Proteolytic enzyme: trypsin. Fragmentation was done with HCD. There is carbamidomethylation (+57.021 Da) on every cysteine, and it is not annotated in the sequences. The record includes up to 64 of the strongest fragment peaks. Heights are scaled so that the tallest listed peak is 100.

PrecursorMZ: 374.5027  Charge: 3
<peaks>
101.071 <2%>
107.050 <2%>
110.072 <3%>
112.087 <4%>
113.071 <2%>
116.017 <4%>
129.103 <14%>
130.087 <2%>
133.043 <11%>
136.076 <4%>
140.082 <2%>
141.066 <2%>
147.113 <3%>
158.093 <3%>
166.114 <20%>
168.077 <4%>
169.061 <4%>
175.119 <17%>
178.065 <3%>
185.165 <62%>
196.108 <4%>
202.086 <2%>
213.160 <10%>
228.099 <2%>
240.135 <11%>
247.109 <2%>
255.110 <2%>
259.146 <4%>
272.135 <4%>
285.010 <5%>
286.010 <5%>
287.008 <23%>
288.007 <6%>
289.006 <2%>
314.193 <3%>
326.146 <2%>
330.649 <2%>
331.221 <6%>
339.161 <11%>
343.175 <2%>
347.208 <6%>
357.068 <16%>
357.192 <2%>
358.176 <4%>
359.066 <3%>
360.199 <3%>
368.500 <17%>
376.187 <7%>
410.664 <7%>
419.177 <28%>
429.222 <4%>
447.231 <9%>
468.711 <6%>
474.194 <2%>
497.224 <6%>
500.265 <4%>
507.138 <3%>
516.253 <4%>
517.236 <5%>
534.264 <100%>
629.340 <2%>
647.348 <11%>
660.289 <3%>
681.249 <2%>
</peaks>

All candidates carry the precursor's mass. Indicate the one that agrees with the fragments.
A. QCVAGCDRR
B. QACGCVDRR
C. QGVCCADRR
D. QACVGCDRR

Choose C, QGVCCADRR. Count of matched b and y ions: 5 for A, 5 for B, 9 for C and 5 for D.

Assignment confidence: 0.99
Peak labels:
101.071	a1
112.087	imm R-NH3
133.043	imm C(cam)
158.093	a2
166.114	y2^2
168.077	b2-H2O
169.061	b2-NH3
175.119	y1
259.146	y4^2
314.193	y2-NH3
330.649	y5-NH3^2
331.221	y2
339.161	y5^2
343.175	internal-ADR
368.500	prec-H2O^3
410.664	y6-NH3^2
419.177	y6^2
429.222	y3-NH3
468.711	y7^2
474.194	b8^2
497.224	y8^2
660.289	y5-NH3